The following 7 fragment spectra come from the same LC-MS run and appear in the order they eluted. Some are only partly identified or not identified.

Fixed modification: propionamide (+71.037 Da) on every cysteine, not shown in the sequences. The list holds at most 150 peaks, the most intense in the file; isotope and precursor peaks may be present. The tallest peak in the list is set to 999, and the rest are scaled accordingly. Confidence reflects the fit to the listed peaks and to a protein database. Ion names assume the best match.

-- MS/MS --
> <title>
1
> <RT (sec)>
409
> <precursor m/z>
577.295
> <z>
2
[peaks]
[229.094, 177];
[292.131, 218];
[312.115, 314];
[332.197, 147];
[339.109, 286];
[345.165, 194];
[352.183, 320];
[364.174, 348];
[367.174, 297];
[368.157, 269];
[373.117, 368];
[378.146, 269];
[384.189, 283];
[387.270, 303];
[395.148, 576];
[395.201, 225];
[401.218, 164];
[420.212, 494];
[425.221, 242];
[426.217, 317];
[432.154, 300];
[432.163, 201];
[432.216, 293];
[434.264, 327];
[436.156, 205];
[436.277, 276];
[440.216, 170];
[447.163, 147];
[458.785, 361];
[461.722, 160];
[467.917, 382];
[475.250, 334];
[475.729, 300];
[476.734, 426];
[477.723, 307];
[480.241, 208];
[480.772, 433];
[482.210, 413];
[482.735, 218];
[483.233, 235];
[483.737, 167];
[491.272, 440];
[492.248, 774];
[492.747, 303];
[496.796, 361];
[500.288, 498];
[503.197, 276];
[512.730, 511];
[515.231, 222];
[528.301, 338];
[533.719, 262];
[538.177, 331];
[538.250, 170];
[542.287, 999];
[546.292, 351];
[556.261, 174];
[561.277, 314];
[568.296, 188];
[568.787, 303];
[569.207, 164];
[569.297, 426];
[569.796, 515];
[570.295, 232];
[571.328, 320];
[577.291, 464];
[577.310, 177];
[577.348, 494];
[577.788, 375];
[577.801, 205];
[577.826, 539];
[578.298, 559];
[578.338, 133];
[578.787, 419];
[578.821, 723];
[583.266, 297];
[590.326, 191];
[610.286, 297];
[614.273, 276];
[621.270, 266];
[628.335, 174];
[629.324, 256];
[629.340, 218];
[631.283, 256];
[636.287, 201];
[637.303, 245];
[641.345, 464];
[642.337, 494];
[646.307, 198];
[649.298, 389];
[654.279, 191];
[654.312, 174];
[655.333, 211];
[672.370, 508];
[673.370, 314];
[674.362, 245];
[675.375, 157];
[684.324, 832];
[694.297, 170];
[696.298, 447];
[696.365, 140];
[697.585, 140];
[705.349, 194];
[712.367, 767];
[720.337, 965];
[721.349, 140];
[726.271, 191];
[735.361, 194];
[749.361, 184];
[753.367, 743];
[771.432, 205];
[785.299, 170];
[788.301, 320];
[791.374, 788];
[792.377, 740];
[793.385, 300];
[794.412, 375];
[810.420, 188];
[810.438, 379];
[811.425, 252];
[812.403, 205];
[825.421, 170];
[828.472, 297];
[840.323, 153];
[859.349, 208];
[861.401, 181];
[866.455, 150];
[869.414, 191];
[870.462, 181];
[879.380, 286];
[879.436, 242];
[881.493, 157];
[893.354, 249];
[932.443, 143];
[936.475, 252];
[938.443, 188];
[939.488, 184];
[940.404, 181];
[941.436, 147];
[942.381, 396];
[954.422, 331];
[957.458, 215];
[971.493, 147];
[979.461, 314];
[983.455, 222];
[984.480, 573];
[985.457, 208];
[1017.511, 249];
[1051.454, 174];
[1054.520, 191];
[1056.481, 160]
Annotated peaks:
- y3 +PER, 401.218
- y4 +V, 500.288
- y5 +A, 571.328
- y6 +T, 672.370
- y8 +CH, 983.455
- y8^2+, 492.248
- b3 +AVC, 345.165
- b4 +H, 482.210
- b5 +T, 583.266
- b5^2+, 292.131
- b6 +A, 654.312
- b7 +V, 753.367
- b9 +PE, 979.461
- y3-NH3, 384.189
- y6-NH3, 655.333
- y8-H2O^2+, 483.233
- b6-H2O, 636.287
- b7-H2O, 735.361
- precursor-H2O^2+, 568.296
- precursor-NH3^2+, 568.787
- precursor^2+, 577.291
- y8-H2O^2+ 13C, 483.737
- y8^2+ 13C, 492.747
- precursor^2+ 13C, 577.788
- y6 13C, 673.370
Peptide call: AVCHTAVPER
Estimated confidence: confident, 98%
Observed mass: 1152.575 Da

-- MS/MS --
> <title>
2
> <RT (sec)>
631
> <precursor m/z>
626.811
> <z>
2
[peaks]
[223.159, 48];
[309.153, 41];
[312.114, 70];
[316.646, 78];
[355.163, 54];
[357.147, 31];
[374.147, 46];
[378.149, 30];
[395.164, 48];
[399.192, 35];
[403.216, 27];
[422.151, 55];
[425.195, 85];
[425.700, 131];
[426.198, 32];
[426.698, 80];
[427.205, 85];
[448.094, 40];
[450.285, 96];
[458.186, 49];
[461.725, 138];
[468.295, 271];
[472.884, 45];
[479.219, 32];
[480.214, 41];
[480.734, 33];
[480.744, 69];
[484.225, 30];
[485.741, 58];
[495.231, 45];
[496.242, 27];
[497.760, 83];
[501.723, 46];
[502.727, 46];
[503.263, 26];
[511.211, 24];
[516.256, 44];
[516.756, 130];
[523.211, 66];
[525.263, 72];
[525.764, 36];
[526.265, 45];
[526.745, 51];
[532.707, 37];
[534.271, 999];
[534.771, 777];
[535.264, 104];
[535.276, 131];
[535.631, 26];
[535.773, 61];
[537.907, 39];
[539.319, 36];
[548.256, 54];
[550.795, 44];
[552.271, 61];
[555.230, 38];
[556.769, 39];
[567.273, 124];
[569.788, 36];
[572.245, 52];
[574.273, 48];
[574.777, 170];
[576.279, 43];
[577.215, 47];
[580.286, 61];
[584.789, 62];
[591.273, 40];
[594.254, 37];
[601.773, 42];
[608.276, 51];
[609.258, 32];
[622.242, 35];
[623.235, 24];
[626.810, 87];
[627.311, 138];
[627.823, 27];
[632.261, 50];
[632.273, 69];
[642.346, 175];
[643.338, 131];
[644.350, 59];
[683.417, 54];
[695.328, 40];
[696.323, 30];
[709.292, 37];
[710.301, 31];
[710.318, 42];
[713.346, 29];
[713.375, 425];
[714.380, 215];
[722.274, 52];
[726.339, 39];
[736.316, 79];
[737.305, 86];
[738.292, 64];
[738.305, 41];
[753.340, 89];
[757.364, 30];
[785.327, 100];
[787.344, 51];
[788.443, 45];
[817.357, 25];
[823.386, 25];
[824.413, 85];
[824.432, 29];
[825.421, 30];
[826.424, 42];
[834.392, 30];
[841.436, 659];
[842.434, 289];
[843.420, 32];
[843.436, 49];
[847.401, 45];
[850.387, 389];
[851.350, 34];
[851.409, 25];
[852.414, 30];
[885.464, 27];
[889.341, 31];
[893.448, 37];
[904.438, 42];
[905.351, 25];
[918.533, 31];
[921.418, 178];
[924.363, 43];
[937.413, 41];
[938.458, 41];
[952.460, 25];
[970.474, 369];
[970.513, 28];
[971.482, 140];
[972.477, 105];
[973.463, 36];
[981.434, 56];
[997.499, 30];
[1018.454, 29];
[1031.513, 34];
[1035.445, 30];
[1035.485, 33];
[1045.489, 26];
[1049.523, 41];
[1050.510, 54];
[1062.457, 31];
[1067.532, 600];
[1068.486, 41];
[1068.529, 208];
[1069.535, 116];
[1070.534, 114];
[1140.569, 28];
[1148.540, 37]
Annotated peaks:
- y4, 468.295
- y5 +C, 642.346
- y6 +A, 713.375
- y7 +Q, 841.436
- y8 +E, 970.474
- y8^2+, 485.741
- y9 +P, 1067.532
- y9^2+, 534.271
- y10^2+ +A, 569.788
- b7, 785.327
- y4-H2O, 450.285
- y7-NH3, 824.413
- y8-H2O, 952.460
- y9-H2O, 1049.523
- y9-NH3, 1050.510
- y9-H2O^2+, 525.263
- b5-NH3, 523.211
- b6-NH3, 594.254
- b8-NH3, 905.351
- b9-NH3, 1018.454
- precursor^2+, 626.810
- int(CH), 312.114
- int(PEQ), 355.163
- int(CHL), 425.195
- int(APEQ), 426.198
- int(QACH), 511.211
- int(PEQACH), 737.305
- y9-H2O^2+ 13C, 525.764
- y9-H2O^2+ 13C2, 526.265
- y9^2+ 13C, 534.771
- y9^2+ 13C2, 535.276
- y9^2+ 13C3, 535.773
- y6 13C, 714.380
- int(PEQACH) 13C, 738.305
- y7-NH3 13C, 825.421
- y7 13C, 842.434
- y7 13C2, 843.436
- y8 13C, 971.482
- y8 13C2, 972.477
- y9 13C, 1068.529
- y9 13C2, 1069.535
- y9 13C3, 1070.534
Peptide call: NAPEQACHLAK
Estimated confidence: confident, 99%
Observed mass: 1251.607 Da

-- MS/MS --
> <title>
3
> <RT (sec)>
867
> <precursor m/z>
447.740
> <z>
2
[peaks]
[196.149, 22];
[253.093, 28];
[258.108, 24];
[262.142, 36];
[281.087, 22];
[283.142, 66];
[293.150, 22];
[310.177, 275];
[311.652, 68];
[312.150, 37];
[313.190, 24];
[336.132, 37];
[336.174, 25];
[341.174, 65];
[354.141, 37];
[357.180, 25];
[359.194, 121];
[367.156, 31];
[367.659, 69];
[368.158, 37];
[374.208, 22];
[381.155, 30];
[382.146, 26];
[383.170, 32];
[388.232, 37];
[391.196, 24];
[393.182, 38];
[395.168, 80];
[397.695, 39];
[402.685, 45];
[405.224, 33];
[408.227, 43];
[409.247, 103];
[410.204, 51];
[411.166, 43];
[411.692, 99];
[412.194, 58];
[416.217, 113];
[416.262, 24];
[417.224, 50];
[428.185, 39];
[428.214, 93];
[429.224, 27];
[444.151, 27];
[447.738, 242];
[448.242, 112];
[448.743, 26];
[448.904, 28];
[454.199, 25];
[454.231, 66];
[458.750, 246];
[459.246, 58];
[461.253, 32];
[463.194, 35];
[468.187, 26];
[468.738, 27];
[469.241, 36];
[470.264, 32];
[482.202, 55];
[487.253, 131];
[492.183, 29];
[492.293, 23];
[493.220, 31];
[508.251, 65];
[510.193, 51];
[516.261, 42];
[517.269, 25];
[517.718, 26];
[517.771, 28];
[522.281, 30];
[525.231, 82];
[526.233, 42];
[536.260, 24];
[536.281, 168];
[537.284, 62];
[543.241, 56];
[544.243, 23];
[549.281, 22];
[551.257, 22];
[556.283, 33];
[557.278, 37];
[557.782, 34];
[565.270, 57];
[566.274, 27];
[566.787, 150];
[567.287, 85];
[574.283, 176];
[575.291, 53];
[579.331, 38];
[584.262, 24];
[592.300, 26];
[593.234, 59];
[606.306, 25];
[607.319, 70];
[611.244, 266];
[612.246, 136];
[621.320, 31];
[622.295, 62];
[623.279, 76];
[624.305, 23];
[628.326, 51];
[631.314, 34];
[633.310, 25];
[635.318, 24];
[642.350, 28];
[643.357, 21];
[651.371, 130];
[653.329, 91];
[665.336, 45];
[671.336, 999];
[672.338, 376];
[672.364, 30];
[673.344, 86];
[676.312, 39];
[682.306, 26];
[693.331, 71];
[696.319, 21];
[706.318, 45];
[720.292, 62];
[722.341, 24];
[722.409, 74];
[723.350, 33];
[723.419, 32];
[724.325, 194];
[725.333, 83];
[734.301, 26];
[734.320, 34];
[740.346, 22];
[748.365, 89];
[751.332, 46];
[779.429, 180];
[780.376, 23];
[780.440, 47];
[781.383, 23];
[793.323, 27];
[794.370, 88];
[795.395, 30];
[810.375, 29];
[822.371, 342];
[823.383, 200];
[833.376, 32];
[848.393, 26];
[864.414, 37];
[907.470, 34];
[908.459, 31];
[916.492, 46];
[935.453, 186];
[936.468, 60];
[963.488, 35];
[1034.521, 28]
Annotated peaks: none
Peptide call: none found
Observed mass: 893.465 Da

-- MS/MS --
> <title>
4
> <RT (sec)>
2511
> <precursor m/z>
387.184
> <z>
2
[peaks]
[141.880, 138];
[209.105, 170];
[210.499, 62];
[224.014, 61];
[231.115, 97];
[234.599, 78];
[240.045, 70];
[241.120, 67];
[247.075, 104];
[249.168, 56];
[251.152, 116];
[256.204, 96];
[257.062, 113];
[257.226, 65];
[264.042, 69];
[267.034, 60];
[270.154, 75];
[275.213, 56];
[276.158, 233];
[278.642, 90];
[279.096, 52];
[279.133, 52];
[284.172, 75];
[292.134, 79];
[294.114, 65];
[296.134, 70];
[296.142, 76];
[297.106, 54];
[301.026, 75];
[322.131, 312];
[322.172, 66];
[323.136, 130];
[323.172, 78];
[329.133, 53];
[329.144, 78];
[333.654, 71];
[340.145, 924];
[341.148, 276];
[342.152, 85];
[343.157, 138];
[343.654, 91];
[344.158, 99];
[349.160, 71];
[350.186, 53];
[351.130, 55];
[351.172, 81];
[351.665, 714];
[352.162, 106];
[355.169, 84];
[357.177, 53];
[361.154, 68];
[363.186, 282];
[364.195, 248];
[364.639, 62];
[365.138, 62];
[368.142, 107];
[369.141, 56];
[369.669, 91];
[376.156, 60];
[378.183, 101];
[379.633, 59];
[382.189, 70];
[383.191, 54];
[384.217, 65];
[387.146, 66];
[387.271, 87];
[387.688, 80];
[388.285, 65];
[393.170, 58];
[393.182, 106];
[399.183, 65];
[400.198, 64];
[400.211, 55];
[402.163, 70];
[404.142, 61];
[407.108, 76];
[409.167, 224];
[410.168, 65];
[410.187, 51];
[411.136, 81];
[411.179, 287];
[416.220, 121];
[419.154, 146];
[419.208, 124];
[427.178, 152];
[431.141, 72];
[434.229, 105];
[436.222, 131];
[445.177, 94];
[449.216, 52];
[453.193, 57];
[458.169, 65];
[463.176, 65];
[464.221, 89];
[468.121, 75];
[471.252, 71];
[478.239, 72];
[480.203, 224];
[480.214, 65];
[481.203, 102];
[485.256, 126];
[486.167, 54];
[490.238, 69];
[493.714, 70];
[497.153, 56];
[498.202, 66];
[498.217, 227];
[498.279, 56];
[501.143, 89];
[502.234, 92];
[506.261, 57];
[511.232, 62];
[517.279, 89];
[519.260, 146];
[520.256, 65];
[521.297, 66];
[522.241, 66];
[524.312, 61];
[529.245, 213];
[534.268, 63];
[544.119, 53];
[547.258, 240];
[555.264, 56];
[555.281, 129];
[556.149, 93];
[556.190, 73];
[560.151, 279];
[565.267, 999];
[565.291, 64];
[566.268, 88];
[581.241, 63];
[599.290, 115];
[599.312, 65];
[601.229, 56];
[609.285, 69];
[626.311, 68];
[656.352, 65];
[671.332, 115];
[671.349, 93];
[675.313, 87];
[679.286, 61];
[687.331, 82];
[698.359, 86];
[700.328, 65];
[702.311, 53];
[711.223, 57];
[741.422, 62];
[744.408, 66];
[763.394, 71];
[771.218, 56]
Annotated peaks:
- y2 +KE, 276.158
- y3 +S, 363.186
- y4 +A, 434.229
- y5 +M, 565.267
- y6^2+ +H, 351.665
- b2 +AH, 209.105
- b3 +M, 340.145
- b4 +A, 411.179
- b5 +S, 498.217
- b6 +K, 626.311
- y4-H2O, 416.220
- y5-H2O, 547.258
- y6-NH3^2+, 343.157
- b3-H2O, 322.131
- b4-H2O, 393.170
- b5-H2O, 480.203
- b6-NH3, 609.285
- precursor-H2O^2+, 378.183
- int(HMAS), 427.178
- b3-H2O 13C, 323.136
- b3 13C, 341.148
- b3 13C2, 342.152
- b5-H2O 13C, 481.203
- y5 13C, 566.268
Peptide call: AHMASKE
Estimated confidence: confident, 99%
Observed mass: 772.353 Da

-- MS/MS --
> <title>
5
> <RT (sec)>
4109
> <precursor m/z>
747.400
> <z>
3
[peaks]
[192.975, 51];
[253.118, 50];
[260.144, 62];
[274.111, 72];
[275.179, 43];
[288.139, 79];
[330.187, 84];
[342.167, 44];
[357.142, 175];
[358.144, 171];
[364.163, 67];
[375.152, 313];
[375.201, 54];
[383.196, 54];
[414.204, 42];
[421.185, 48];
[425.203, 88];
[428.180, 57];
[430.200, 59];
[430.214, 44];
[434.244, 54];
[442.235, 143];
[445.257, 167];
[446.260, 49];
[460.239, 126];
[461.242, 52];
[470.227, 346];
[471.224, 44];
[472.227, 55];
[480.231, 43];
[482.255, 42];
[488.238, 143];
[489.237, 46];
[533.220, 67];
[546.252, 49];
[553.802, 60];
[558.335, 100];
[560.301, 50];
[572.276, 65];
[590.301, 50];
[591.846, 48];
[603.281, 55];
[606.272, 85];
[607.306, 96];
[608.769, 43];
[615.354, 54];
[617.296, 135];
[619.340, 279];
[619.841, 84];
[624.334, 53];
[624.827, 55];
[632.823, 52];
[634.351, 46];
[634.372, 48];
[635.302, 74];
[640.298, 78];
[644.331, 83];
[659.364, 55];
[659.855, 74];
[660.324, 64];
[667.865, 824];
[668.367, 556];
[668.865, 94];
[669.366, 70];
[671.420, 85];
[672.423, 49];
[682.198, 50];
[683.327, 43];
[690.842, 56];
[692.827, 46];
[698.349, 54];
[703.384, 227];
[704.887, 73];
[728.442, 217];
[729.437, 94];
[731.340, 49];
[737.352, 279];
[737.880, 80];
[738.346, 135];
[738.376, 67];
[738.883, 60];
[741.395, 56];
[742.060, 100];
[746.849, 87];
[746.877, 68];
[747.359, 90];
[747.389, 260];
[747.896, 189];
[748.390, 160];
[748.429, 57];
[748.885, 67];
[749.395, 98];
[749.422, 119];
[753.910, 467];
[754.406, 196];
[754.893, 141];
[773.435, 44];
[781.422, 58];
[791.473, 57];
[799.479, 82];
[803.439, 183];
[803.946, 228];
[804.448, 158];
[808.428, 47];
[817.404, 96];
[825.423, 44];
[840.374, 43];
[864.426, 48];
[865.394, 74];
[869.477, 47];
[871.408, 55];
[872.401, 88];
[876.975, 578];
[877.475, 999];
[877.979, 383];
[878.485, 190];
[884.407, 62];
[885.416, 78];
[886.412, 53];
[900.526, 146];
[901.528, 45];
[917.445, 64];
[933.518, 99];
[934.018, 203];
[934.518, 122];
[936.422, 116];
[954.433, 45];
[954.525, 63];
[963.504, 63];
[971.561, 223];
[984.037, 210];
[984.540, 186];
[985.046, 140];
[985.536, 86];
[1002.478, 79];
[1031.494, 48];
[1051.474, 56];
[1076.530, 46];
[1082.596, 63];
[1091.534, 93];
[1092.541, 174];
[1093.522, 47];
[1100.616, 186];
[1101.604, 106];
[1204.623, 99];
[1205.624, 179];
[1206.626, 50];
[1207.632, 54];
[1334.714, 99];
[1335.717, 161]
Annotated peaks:
- y4, 445.257
- y5 +I, 558.335
- y6 +I, 671.420
- y7 +G, 728.442
- y8 +A, 799.479
- y9 +T, 900.526
- y10 +A, 971.561
- y11 +E, 1100.616
- y12^2+ +H, 619.340
- y13 +P, 1334.714
- y13^2+, 667.865
- y14^2+ +A, 703.384
- y15^2+ +T, 753.910
- y16^2+ +V, 803.439
- y17^2+ +F, 876.975
- y18^2+ +I, 933.518
- y19^2+ +T, 984.037
- b4, 375.152
- b5 +I, 488.238
- b6 +F, 635.302
- y10-NH3, 954.525
- y11-H2O, 1082.596
- b4-H2O, 357.142
- b5-H2O, 470.227
- b6-H2O, 617.296
- b8-H2O, 817.404
- a5, 460.239
- a6, 607.306
- precursor-H2O^3+, 741.395
- int(PHE), 364.163
- y4 13C, 446.260
- a5 13C, 461.242
- b5 13C, 489.237
- y12^2+ 13C, 619.841
- y13^2+ 13C, 668.367
- y13^2+ 13C2, 668.865
- y13^2+ 13C3, 669.366
- y6 13C, 672.423
- y15^2+ 13C, 754.406
- y16^2+ 13C, 803.946
- y16^2+ 13C2, 804.448
- y17^2+ 13C, 877.475
- y17^2+ 13C2, 877.979
- y17^2+ 13C3, 878.485
- y9 13C, 901.528
- y18^2+ 13C, 934.018
- y18^2+ 13C2, 934.518
- y19^2+ 13C, 984.540
- y19^2+ 13C2, 985.046
- y13 13C, 1335.717
Peptide call: SGETIFVTAPHEATAGIIGVNR
Estimated confidence: confident, 99%
Observed mass: 2239.178 Da

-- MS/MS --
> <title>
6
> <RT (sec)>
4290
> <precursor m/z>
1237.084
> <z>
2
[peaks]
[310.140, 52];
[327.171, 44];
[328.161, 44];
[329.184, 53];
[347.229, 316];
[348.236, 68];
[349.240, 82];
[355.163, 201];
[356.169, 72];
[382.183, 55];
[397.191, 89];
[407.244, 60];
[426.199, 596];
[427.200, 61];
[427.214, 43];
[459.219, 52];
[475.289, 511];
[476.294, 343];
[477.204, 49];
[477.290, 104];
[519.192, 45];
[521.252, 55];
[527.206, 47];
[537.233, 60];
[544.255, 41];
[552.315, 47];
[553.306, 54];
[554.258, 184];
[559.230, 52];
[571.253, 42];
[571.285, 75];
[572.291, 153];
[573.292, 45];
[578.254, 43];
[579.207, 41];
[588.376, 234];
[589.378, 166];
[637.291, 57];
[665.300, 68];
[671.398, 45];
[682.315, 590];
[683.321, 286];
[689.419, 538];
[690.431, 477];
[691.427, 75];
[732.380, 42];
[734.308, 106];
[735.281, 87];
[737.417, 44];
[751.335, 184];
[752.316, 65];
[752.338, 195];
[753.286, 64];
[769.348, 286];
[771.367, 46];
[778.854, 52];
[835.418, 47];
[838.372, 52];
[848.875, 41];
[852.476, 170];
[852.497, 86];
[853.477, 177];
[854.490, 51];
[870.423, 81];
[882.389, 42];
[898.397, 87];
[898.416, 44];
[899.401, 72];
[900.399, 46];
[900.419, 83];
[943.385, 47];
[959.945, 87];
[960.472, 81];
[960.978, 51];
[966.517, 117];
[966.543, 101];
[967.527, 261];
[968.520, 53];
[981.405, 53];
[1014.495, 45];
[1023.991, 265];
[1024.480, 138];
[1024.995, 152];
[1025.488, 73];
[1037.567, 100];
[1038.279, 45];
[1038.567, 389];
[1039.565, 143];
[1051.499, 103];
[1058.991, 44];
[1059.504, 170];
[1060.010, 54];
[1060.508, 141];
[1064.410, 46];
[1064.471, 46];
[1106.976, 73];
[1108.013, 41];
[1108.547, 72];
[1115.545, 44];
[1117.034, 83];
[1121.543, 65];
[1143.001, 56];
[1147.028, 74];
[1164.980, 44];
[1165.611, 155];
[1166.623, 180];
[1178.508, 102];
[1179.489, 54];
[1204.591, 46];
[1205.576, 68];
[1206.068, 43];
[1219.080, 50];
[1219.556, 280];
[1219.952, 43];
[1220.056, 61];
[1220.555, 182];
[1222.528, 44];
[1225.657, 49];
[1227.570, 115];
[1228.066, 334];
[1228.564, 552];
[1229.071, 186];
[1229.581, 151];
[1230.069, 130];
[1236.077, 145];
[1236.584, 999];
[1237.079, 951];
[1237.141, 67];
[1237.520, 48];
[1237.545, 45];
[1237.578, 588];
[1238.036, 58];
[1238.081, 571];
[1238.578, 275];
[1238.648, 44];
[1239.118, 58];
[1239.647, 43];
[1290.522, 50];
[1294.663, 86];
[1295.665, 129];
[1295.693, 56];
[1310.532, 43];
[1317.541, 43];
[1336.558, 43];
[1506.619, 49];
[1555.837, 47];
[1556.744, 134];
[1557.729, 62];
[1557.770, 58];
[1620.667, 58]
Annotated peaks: none
Peptide call: unknown
Observed mass: 2472.153 Da

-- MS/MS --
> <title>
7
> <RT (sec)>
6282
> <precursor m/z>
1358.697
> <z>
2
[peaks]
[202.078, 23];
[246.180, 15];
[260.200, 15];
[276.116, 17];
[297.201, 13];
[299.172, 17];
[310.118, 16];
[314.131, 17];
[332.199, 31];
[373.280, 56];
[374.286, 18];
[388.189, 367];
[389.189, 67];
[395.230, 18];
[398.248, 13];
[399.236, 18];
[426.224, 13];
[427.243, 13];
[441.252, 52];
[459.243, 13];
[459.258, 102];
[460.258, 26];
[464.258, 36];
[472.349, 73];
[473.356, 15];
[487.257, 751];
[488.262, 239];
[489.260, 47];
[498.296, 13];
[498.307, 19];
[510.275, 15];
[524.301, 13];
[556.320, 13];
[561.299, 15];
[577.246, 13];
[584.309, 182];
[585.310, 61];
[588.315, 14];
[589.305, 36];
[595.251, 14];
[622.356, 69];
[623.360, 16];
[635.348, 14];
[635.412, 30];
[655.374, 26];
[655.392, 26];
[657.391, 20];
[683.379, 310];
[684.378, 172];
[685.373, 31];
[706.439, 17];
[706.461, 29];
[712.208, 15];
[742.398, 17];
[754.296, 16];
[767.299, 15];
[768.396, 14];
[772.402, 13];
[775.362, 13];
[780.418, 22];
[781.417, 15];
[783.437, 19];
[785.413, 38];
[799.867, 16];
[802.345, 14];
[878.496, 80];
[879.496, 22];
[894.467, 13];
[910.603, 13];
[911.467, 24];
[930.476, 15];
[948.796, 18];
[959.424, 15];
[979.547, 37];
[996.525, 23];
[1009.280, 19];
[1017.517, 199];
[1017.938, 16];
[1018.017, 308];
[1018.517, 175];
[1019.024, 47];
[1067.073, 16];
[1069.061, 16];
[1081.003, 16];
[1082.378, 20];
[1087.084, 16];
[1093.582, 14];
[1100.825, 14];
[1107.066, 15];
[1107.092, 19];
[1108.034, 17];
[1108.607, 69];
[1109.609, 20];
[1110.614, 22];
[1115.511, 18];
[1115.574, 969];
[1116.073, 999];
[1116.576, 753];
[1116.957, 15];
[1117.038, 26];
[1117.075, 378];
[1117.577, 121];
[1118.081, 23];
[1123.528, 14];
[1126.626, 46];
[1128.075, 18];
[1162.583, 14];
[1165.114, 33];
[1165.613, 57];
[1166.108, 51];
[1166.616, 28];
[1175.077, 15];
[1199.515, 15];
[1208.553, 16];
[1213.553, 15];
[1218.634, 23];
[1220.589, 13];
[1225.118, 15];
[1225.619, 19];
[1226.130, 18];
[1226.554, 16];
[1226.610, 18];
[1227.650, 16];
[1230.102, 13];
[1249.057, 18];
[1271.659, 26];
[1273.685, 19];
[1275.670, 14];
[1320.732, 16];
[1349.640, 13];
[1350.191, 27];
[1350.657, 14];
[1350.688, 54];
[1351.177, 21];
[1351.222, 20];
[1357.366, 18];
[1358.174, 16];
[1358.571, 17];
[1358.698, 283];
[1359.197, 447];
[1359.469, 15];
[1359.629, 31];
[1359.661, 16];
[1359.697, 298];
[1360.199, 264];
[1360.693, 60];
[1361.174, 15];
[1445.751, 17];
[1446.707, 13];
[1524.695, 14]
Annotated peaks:
- y2 +LK, 260.200
- y3 +I, 373.280
- y4 +V, 472.349
- y5 +Y, 635.412
- y6 +A, 706.439
- y8 +GD, 878.496
- y9 +T, 979.547
- y10 +F, 1126.626
- y11 +F, 1273.685
- y13 +GD, 1445.751
- y22^2+, 1227.650
- b10, 1108.607
- b11 +Y, 1271.659
- y21-NH3^2+, 1162.583
- y22-H2O^2+, 1218.634
- precursor-NH3^2+, 1350.191
- precursor^2+, 1358.698
- y3 13C, 374.286
- y4 13C, 473.356
- y8 13C, 879.496
- b10 13C, 1109.609
- b10 13C2, 1110.614
- precursor-NH3^2+ 13C, 1350.688
- precursor^2+ 13C, 1359.197
Peptide call: FDLVP(ox)VPPNLYGDFFTGDAYVILK
Estimated confidence: unlikely, 10%
Other contenders: FDLVPVP(ox)PNLYGDFFTGDAYVILK (unlikely, 10%); FDLVPVPP(ox)NLYGDFFTGDAYVILK (unlikely, 10%); another sequence or form (likely, 70%)
Same sequence; the site is what is uncertain.
Observed mass: 2715.379 Da

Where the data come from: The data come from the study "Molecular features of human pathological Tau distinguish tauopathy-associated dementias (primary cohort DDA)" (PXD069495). organism=Homo sapiens. Pathological Tau was isolated from post-mortem brains of people with different tauopathies (Alzheimer disease, familial AD, chronic traumatic encephalopathy, corticobasal degeneration, Pick's disease, progressive supranuclear palsy, dementia with Lewy bodies) and healthy controls to map disease-specific post-translational modifications. This subset holds data-dependent acquisition runs of sarkosyl-insoluble Tau fractions from Alzheimer disease and chronic traumatic encephalopathy cases. Recorded for this sample: material: cerebral cortex; clinical group: chronic traumatic encephalopathy; extract: sarkosyl-insoluble fraction. Enzymatic digestion was performed using trypsin. Instrument used: timsTOF Pro.